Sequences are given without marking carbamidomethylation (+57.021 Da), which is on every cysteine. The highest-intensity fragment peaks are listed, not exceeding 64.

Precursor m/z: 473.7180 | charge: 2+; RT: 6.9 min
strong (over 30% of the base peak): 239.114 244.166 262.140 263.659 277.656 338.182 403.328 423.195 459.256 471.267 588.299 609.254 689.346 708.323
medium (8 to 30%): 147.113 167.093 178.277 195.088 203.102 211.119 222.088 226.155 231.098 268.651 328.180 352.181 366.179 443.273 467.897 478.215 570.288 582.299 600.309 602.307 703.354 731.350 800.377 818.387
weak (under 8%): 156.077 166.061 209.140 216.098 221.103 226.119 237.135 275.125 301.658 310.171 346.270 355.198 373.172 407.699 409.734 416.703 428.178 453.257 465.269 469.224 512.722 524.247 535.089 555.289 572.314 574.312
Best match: THVMSEDK
Confidence in the match: very high
Molecular formula: C38H63N11O15S
Calculated monoisotopic mass: 945.4226 Da
Precursor mass error: -1.2 ppm
Matched intensity: 30%
Backbone bonds with an ion: 6 of 7
Order taken from the database: S5-E6
Ion assignments:
147.113  y1
211.119  a2
221.103  b2-H2O
231.098  y4-NH3(2+)
239.114  b2
262.140  y2
338.182  b3
373.172  y3-H2O
423.195  y7(2+)
469.224  b4
478.215  y4
609.254  y5
708.323  y6
Probably mixed in: RKGEMETESQPK/3 at m/z 473.90, with y2 244.166, y4 459.256, b4 471.267, y5 588.299, b5 602.307, y6 689.346, b6 731.350, y7 818.387

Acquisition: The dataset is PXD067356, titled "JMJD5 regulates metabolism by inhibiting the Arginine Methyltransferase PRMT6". Species in the dataset: Homo sapiens and Mus musculus. Experimental condition: genotype: JMJD5 catalytically dead mutant. Proteins were subjected to digestion with trypsin. The instrument was Orbitrap Fusion Lumos, and the fragmentation method was HCD.